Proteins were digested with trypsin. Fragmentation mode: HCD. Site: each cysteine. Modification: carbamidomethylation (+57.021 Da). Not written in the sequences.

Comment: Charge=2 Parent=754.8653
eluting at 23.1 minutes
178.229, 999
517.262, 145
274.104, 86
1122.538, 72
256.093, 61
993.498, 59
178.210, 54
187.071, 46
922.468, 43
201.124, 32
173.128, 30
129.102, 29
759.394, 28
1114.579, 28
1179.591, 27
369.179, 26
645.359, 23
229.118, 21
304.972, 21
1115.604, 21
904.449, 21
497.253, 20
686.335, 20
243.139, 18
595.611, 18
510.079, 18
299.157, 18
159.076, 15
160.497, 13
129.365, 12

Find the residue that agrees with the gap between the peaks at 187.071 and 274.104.
Subtraction gives 87.033, which matches the residue mass of serine (S) (87.032).

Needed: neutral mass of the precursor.
The expression (m/z − 1.00728) × 2 evaluates to 1507.716 Da.

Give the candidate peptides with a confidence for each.
DASIEAYNKPGSEK, 99%

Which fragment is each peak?
129.102  y1-H2O
159.076  a2
187.071  b2
256.093  b3-H2O
274.104  b3
369.179  b4-H2O
497.253  y9++
517.262  y5
645.359  y6
759.394  y7
904.449  y8-H2O
922.468  y8
993.498  y9
1122.538  y10

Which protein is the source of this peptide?
ISWI chromatin-remodeling complex ATPase CHR17 (CHR17, F4JY24), residues 551 to 564; it is shared, with other genes numbering 6.